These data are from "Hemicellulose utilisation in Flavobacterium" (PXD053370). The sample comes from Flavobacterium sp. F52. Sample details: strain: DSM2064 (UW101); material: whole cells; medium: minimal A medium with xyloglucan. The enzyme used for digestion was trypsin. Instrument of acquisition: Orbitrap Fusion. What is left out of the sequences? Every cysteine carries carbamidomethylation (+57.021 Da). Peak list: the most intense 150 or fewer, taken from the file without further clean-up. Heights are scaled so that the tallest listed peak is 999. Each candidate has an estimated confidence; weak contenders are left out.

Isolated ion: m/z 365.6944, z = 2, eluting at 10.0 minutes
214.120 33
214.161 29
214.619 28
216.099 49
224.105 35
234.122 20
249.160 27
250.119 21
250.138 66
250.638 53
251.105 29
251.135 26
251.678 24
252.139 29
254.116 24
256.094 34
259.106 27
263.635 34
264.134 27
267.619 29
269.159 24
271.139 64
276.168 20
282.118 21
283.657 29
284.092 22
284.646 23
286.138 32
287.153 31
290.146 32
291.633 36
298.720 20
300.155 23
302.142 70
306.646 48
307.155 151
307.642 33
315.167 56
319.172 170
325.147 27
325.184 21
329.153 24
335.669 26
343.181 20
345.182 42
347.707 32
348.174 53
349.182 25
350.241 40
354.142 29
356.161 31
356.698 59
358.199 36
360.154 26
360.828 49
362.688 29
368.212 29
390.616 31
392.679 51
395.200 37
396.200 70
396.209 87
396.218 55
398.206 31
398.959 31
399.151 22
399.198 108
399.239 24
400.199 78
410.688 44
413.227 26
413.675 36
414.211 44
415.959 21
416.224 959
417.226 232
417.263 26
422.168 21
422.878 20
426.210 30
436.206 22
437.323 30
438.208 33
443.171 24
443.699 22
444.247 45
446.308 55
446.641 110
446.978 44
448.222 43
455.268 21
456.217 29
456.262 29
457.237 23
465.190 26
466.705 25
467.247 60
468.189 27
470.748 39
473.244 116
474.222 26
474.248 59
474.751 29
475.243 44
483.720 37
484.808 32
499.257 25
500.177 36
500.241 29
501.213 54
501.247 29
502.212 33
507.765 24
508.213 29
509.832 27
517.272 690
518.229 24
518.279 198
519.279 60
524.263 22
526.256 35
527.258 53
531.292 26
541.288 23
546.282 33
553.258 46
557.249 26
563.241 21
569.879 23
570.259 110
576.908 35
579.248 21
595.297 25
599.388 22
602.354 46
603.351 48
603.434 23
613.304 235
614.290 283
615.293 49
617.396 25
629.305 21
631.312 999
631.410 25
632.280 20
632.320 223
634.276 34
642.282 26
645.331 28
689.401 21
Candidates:
* VNTPSGR, 99%
Formula: C29H51N11O11; Monoisotopic mass: 729.3770 Da; Error: -3.7 ppm; Cleavages seen: 5 of 6; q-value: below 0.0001; Residues the ladder does not order: G6-R7
Annotated peaks: 214.120: b2+ | 216.099: internal-NT | 250.138: y5-H2O++ | 286.138: internal-TPS | 302.142: y3-NH3+ | 307.155: y6-H2O++ | 307.642: y6-NH3++ | 315.167: b3+ | 319.172: y3+ | 395.200: b4-NH3+ | 399.198: y4-NH3+ | 416.224: y4+ | 417.226: y4+ 13C | 499.257: b5+ | 500.241: y5-NH3+ | 517.272: y5+ | 518.279: y5+ 13C | 519.279: y5+ 13C2 | 613.304: y6-H2O+ | 614.290: y6-NH3+ | 615.293: y6-NH3+ 13C | 631.312: y6+ | 632.320: y6+ 13C